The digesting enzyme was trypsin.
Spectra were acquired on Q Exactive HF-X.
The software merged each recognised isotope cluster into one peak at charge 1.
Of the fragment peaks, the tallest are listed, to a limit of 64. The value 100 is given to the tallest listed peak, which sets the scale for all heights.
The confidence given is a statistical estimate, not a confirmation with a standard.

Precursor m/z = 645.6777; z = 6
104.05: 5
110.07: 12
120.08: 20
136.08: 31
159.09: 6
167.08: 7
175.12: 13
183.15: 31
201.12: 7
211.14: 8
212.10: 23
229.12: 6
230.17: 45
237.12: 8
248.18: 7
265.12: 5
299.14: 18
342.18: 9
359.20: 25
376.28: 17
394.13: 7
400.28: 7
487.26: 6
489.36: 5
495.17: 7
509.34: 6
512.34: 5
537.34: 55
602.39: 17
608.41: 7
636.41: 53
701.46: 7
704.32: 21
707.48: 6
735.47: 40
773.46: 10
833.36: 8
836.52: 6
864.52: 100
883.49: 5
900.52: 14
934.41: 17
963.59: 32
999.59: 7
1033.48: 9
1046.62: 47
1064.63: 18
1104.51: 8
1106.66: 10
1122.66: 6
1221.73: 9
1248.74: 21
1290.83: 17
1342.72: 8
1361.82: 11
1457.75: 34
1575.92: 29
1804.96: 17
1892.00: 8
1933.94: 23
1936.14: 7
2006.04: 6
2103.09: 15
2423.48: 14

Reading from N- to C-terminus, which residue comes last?
That is arginine (R).

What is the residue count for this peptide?
It has 31 residues.

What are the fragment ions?
175.12 y1 +R, 359.20 y3 +PS, 487.26 y4 +Q, 704.32 y6 +GC[Carbamidomethyl], 833.36 y7 +E, 934.41 y8 +T, 1033.48 y9 +V, 1104.51 y10 +A, 1804.96 y14, 1892.00 y15 +S, 2006.04 y16 +N, 2103.09 y17 +P, 400.28 b2 +[TMT6plex]-GL, 537.34 b3 +H, 636.41 b4 +V, 735.47 b5 +V, 864.52 b6 +E, 963.59 b7 +V, 1064.63 b8 +T, 1342.72 b10 +YD, 1457.75 b11 +D, 342.18 y3-NH3, 1046.62 b8-H2O, 509.34 a3, 608.41 a4, 707.48 a5, 836.52 a6, 183.15 internal PI-CO, 201.12 internal VT, 211.14 internal PI, 212.10 internal PN, 229.12 internal VE, 237.12 internal TY-CO, 265.12 internal TY, 299.14 internal PNS, 394.13 internal YDD, 495.17 internal TYDD, 602.39 internal PFK[TMT6plex], 701.46 internal PFK[TMT6plex]V, 900.52 internal PNSPFK[TMT6plex], 110.07 H immonium, 120.08 F immonium, 136.08 Y immonium, 230.17 cleaved tag

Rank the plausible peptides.
[TMT6plex]-GLHVVEVTYDDVPIPNSPFK[TMT6plex]VAVTEGC[Carbamidomethyl]QPSR - 0.99